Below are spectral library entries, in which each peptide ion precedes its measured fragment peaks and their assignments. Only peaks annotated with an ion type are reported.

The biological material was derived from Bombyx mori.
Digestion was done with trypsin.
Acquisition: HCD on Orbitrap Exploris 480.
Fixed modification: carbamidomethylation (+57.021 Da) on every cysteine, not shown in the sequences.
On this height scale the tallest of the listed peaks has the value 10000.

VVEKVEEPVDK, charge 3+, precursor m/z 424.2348
147.113 <5840> <y1>
171.150 <2759> <a2>
262.143 <2037> <y2>
399.210 <10000> <y7-H2O++>
458.263 <2212> <y4>
716.344 <1721> <y6>
815.415 <1804> <y7>
Conf.: 0.99